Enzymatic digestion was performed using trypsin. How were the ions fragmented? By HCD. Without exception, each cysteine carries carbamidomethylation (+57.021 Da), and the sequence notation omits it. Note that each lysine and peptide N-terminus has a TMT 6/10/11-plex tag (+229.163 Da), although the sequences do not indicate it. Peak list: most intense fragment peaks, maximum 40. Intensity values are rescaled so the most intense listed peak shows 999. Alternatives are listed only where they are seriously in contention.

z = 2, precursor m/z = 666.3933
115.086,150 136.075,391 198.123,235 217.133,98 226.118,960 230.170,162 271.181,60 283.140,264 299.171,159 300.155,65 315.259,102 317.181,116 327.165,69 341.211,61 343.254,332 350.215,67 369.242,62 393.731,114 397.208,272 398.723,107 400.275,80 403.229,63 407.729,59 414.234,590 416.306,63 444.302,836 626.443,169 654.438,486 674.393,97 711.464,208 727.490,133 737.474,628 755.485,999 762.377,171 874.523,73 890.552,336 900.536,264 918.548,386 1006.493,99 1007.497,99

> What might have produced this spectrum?
LTPITYPQGL
Match probability: 99%
Other possibilities: n/a

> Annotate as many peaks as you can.
ion	m/z
y3	317.181
y4	414.234
b1	343.254
b2	444.302
b4	654.438
b5	755.485
b6	918.548
y3-H2O	299.171
y3-NH3	300.155
y4-NH3	397.208
b5-H2O	737.474
b6-H2O	900.536
a1	315.259
a2	416.306
a4	626.443
a5	727.490
a6	890.552
PQ-CO internal	198.123
PQ internal	226.118
PQG internal	283.140
Imm-Y	136.075
cleaved tag	230.170

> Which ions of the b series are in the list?
b1, b2, b4, b5 and b6.

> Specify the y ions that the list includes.
y3 and y4.